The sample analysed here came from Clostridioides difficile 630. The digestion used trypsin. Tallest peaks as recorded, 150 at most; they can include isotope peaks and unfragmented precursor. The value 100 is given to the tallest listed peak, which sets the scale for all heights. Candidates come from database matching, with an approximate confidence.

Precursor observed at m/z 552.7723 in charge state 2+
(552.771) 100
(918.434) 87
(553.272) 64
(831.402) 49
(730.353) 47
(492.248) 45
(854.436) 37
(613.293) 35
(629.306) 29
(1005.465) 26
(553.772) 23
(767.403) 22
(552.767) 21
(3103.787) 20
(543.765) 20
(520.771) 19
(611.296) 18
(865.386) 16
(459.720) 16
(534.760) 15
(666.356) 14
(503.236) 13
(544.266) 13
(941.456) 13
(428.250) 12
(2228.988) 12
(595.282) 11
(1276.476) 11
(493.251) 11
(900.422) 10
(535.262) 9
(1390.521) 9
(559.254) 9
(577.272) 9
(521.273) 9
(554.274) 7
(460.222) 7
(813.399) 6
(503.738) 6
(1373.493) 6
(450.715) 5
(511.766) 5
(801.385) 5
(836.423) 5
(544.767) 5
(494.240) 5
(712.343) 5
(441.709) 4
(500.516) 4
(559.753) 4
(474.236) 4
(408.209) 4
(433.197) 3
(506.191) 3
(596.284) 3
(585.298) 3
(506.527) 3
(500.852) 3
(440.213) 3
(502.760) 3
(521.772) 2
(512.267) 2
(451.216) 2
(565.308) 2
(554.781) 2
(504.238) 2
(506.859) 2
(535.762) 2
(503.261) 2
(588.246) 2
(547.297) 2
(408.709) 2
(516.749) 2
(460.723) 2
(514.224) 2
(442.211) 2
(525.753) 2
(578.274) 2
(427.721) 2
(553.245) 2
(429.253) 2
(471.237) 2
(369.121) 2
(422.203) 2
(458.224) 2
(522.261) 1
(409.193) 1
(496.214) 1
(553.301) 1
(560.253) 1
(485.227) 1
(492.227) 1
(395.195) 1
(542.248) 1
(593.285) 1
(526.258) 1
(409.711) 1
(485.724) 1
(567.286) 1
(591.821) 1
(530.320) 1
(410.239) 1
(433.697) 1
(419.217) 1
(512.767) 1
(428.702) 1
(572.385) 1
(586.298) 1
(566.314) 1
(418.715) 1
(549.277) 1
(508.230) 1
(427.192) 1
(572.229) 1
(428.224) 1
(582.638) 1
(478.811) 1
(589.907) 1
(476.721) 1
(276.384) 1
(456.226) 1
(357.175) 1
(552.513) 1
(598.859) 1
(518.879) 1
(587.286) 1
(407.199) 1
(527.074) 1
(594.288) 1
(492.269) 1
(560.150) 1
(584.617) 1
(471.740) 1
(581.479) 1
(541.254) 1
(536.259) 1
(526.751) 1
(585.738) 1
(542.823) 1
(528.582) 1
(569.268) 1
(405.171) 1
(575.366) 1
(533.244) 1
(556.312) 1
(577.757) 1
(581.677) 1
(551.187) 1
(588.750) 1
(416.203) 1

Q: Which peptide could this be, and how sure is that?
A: VSSTTHPM[Oxidation]TK
Confidence: 99%

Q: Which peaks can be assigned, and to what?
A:
y(3)+ 395.195
y(4)+ 492.248
y(5)+ 629.306
y(6)+ 730.353
y(7)+ 831.402
y(7)++ 416.203
y(8)+ 918.434
y(8)++ 459.720
y(9)+ 1005.465
y(9)++ 503.236
b(6)+ 613.293
y(4)-CH4SO+ 428.250
y(4)-H2O+ 474.236
y(5)-CH4SO+ 565.308
y(5)-H2O+ 611.296
y(6)-CH4SO+ 666.356
y(6)-H2O+ 712.343
y(7)-CH4SO+ 767.403
y(7)-H2O++ 407.199
y(8)-CH4SO+ 854.436
y(8)-H2O+ 900.422
y(8)-CH4SO++ 427.721
y(8)-H2O++ 450.715
y(9)-CH4SO++ 471.237
b(4)-H2O+ 357.175
b(5)-H2O+ 458.224
b(6)-H2O+ 595.282
a(6)+ 585.298
prec-CH4SO++ 520.771
prec-H2O++ 543.765
prec++ 552.771
int STTH 427.192
y(8)-CH4SO++ isotope 428.224
y(4)-CH4SO+ isotope 429.253
y(8)-H2O++ isotope 451.216
y(8)++ isotope 460.222
y(8)++ 2nd isotope 460.723
y(9)-CH4SO++ isotope 471.740
y(4)+ isotope 493.251
y(9)++ isotope 503.738
y(9)++ 2nd isotope 504.238
prec-CH4SO++ isotope 521.273
prec-CH4SO++ 2nd isotope 521.772
prec-H2O++ isotope 544.266
prec-H2O++ 2nd isotope 544.767
prec++ isotope 553.272
prec++ 2nd isotope 553.772
prec++ 3rd isotope 554.274
y(5)-CH4SO+ isotope 566.314
a(6)+ isotope 586.298
b(6)-H2O+ isotope 596.284

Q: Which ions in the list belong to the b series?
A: b6.

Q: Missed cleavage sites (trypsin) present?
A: Missed sites: 0.

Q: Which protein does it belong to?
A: Desulfoferrodoxin (rbo, Q18A22), residues 64 to 73.